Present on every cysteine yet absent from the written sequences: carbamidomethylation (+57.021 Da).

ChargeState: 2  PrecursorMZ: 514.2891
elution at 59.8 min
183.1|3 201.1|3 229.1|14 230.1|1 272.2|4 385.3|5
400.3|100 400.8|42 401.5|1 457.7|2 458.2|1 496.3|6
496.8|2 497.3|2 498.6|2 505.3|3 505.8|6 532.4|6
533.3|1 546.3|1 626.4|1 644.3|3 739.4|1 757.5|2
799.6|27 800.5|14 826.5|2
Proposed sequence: IDPGIGNLTK
How sure: strong
Mass error: -7.1 ppm
Backbone bonds with an ion: 3 of 9
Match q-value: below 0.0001
Fragment assignments:
a2: 201.1
b2: 229.1
y8(2+): 400.3
y9(2+): 457.7
b5: 496.3
precursor-18(2+): 505.3
y5: 532.4
y5 iso1: 533.3
y8: 799.6
y8 iso1: 800.5

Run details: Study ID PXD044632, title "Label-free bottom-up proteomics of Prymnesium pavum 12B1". The sample was sourced from Prymnesium parvum. Recorded for this sample: strain: 12B1; material: lyophilized cell pellet; extract: tryptic peptides (urea/SDS lysate). The proteins underwent trypsin digestion. Run on Orbitrap Fusion, fragmented with CID. Low-resolution MS/MS; allow 0.5 m/z on fragment masses.